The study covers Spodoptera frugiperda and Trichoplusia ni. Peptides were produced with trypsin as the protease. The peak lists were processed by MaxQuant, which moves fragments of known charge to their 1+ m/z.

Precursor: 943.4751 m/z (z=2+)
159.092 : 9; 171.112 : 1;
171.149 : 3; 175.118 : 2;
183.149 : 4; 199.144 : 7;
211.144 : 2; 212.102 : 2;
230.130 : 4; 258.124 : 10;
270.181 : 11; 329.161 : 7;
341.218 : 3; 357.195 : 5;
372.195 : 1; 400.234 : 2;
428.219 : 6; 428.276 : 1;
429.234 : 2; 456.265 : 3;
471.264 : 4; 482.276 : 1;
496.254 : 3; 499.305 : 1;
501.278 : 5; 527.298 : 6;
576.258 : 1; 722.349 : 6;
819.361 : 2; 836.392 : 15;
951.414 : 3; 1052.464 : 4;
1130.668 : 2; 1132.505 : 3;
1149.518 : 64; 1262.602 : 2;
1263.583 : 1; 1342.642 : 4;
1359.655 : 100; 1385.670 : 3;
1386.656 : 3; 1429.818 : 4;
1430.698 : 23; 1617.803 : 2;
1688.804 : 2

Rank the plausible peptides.
VVAWAPIPTDNPEYSAR
Probability: 99%

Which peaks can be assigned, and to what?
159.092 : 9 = imm W; 171.112 : 1 = internal VA;
171.149 : 3 = a2; 175.118 : 2 = y1;
183.149 : 4 = internal PI-CO; 199.144 : 7 = b2;
211.144 : 2 = internal PI; 212.102 : 2 = internal NP;
230.130 : 4 = internal AW-CO; 258.124 : 10 = internal AW;
270.181 : 11 = b3; 329.161 : 7 = internal AWA;
341.218 : 3 = none; 357.195 : 5 = internal VAW;
372.195 : 1 = none; 400.234 : 2 = none;
428.219 : 6 = none; 428.276 : 1 = none;
429.234 : 2 = none; 456.265 : 3 = b4;
471.264 : 4 = none; 482.276 : 1 = none;
496.254 : 3 = y4; 499.305 : 1 = a5;
501.278 : 5 = none; 527.298 : 6 = b5;
576.258 : 1 = none; 722.349 : 6 = y6;
819.361 : 2 = y7-NH3; 836.392 : 15 = y7;
951.414 : 3 = y8; 1052.464 : 4 = y9;
1130.668 : 2 = none; 1132.505 : 3 = none;
1149.518 : 64 = y10; 1262.602 : 2 = y11;
1263.583 : 1 = none; 1342.642 : 4 = y12-NH3;
1359.655 : 100 = y12; 1385.670 : 3 = none;
1386.656 : 3 = none; 1429.818 : 4 = none;
1430.698 : 23 = y13; 1617.803 : 2 = none;
1688.804 : 2 = none

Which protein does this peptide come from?
tRNA pseudouridine(38/39) synthase (LOC113502512, A0A7E5WID7, Trichoplusia ni), residues 176 to 192.

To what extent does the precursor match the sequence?
Calculated m/z 943.4758 implies an error of -0.7 ppm.

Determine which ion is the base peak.
Assignment for m/z 1359.655: y12, i.e. the last 12 residues (PIPTDNPEYSAR), charge 1+.